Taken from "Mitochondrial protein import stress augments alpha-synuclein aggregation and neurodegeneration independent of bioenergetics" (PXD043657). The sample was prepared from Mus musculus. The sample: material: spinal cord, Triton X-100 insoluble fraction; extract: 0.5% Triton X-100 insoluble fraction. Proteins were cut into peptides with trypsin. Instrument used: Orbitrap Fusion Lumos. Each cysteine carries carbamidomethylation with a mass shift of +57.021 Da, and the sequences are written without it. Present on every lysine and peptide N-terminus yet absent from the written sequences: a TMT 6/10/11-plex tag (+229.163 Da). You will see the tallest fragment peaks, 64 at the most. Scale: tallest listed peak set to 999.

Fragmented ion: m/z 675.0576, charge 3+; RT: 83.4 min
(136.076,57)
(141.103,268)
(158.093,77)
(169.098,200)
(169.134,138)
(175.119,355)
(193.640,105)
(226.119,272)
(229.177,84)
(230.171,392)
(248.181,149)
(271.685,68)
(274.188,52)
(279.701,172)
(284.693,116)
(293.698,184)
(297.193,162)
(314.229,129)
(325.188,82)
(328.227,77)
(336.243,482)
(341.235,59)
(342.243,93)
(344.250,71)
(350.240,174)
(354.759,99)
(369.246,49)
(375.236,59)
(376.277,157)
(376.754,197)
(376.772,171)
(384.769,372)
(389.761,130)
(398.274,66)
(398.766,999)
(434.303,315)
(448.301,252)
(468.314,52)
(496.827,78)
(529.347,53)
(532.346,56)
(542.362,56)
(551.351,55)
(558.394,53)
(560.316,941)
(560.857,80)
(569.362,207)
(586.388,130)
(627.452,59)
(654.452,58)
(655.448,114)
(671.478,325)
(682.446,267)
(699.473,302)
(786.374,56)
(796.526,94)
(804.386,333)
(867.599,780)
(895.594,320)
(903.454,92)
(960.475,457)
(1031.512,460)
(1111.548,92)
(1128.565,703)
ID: RVTIPVPAGVEDGQTVR (prob. 0.99)
Monoisotopic mass: 2022.1425 Da
Precursor error: +4.2 ppm
Share of listed intensity explained: 73%
Bonds covered: 13 of 16
Measured neutral mass: 2022.151 Da
Explained peaks:
141.103 int. PA-28
158.093 y1-17
169.098 int. PA
175.119 y1
193.640 b1^2+
226.119 int. PAG
230.171 cleaved tag
274.188 y2
284.693 b3-18^2+
293.698 b3^2+
325.188 int. VPAG
341.235 b4-18^2+
350.240 b4^2+
375.236 y3
389.761 b5-18^2+
398.766 b5^2+
448.301 b6^2+
468.314 b2-17
496.827 b7^2+
532.346 b8^2+
558.394 a3
560.316 y5
560.857 b9^2+
569.362 b3-17
586.388 b3
671.478 a4
682.446 b4-17
699.473 b4
786.374 y7-18
796.526 b5
804.386 y7
867.599 a6
895.594 b6
903.454 y8
960.475 y9
1031.512 y10
1111.548 y11-17
1128.565 y11